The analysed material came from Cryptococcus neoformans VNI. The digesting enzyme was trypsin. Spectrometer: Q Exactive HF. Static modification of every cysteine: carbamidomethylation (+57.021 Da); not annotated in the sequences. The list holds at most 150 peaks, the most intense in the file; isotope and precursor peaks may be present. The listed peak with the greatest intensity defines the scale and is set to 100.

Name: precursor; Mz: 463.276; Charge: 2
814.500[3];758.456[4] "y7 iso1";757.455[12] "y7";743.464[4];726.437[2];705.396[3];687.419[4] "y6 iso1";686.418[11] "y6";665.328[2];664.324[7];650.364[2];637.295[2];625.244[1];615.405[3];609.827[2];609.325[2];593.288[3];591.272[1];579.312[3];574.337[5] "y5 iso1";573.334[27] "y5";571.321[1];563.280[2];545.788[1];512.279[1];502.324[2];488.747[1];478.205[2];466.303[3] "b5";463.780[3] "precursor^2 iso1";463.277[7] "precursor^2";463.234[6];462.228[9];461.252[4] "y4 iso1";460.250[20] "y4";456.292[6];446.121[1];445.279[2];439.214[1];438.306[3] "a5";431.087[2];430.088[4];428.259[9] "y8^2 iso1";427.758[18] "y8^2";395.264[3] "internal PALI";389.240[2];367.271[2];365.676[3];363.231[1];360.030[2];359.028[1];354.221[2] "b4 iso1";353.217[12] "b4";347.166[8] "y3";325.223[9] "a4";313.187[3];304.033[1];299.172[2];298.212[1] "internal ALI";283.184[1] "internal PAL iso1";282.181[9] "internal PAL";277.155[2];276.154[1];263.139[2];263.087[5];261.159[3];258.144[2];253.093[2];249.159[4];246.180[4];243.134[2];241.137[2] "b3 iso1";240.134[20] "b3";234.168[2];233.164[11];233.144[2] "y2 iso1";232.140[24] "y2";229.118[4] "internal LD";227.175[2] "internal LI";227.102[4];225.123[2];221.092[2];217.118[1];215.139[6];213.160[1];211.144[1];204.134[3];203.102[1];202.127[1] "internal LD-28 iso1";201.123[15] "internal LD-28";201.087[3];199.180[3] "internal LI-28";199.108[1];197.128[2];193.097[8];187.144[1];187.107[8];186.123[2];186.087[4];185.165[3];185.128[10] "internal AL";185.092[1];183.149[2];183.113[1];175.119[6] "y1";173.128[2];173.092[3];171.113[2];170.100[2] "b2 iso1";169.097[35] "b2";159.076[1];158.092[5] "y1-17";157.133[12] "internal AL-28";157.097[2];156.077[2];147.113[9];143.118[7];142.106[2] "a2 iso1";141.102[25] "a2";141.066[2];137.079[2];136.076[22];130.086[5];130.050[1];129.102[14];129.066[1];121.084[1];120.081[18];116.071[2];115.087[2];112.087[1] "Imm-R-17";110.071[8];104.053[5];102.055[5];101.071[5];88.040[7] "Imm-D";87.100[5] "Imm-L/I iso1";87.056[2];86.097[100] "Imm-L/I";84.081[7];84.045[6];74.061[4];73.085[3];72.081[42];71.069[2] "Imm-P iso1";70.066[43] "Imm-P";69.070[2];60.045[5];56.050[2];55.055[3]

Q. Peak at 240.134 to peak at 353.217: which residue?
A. Measured gap 113.083 versus residue mass 113.084: a match to leucine or isoleucine (L/I).

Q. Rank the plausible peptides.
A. APALILDGR, probability 99%

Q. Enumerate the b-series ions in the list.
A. b2, b3, b4 and b5.

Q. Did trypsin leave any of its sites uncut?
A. It has none.